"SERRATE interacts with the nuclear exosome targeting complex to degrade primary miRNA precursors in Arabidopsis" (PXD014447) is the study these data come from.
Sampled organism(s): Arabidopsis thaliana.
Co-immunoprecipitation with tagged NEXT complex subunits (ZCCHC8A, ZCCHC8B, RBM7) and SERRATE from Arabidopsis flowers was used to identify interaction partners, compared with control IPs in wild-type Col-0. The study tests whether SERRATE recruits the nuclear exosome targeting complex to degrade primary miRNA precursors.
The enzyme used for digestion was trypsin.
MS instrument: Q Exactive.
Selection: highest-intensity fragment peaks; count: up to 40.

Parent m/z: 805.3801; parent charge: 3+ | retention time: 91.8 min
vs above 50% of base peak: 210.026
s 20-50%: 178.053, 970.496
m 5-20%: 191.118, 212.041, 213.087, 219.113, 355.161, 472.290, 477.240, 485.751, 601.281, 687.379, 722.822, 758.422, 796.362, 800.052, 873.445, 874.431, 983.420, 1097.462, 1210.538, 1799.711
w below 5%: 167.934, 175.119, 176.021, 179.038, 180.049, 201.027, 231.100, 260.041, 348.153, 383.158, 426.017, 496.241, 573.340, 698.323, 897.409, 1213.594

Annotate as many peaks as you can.
175.12 = y(1), 191.12 = a(2), 219.11 = b(2), 348.15 = b(3), 472.29 = y(4), 477.24 = y(9)-NH3++, 485.75 = y(9)++, 573.34 = y(5), 601.28 = b(10)++, 687.38 = y(6), 722.82 = b(12)++, 758.42 = y(7), 873.45 = y(8), 970.50 = y(9), 1213.59 = y(11)

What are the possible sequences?
* FAEDFKKYGDENPDANTPLSR [99%]

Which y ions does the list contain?
y1, y4, y5, y6, y7, y8, y9 and y11.

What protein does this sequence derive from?
SH3 domain-containing protein 1 (SH3P1, Q9C865), residues 85 to 105; it is shared, with other genes numbering 3.